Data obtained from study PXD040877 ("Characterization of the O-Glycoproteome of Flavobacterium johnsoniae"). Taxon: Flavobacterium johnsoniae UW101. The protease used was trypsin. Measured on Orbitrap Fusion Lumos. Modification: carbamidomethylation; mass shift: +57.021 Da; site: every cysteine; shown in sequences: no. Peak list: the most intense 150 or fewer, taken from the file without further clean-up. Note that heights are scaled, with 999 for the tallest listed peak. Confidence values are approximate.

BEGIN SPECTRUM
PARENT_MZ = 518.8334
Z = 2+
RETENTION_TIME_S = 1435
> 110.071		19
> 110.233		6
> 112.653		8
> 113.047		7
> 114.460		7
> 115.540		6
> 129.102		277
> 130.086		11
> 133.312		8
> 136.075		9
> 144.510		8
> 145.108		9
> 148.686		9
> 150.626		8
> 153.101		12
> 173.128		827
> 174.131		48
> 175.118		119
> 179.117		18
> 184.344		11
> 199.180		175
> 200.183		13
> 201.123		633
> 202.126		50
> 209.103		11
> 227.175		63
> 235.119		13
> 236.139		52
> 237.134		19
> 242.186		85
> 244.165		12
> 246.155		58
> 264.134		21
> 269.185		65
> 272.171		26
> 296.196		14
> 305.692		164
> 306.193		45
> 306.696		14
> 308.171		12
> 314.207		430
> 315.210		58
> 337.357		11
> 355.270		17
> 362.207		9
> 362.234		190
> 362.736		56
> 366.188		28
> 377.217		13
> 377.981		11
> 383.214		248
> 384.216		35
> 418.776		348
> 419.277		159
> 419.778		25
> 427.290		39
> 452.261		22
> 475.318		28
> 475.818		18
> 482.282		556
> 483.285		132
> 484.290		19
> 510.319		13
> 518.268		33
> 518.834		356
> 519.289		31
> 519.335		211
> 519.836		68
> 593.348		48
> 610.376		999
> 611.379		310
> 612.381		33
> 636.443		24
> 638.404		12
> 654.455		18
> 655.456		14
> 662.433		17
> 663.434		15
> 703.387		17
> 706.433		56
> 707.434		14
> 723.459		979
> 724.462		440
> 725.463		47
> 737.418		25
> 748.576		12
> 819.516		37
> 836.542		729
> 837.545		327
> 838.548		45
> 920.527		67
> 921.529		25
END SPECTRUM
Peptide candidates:
1. SIIIKVHAR	99%
Mods: none; Chemical formula: C47H85N15O11; Calculated mass: 1035.6553 Da; Share of listed intensity explained: 91%; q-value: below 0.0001; Protein's organism: Flavobacterium johnsoniae; Observed mass: 1035.652 Da
Ion assignments: 610.376 is y5, 723.459 is y6, 173.128 is a2, 836.542 is y7, 201.123 is b2, 482.282 is y4, 724.462 is y6 M+1, 314.207 is b3, 518.834 is prec^2, 418.776 is y7^2, 837.545 is y7 M+1, 611.379 is y5 M+1, 383.214 is y3, 519.335 is prec^2 M+1, 362.234 is y6^2, 199.180 is int II-CO, 305.692 is y5^2, 419.277 is y7^2 M+1, 483.285 is y4 M+1, 175.118 is y1, 242.186 is int IK, 519.836 is prec^2 M+2, 227.175 is int II, 315.210 is b3 M+1, 246.155 is y2, 706.433 is y6-NH3, 362.736 is y6^2 M+1, 202.126 is b2 M+1, 593.348 is y5-NH3, 174.131 is a2 M+1, 725.463 is y6 M+2, 838.548 is y7 M+2, 306.193 is y5^2 M+1, 427.290 is b4, 819.516 is y7-NH3, 384.216 is y3 M+1, 612.381 is y5 M+2, 475.318 is y8^2, 366.188 is y3-NH3, 419.778 is y7^2 M+2, 636.443 is b6-H2O, 110.071 is H immonium, 484.290 is y4 M+2, 237.134 is int VH, 475.818 is y8^2 M+1, 654.455 is b6, 355.270 is int IIK, 707.434 is y6-NH3 M+1, 655.456 is b6 M+1, 306.696 is y5^2 M+2, 296.196 is b3-H2O, 510.319 is prec-NH3^2, 200.183 is int II-CO M+1, 308.171 is int VHA, 209.103 is int HA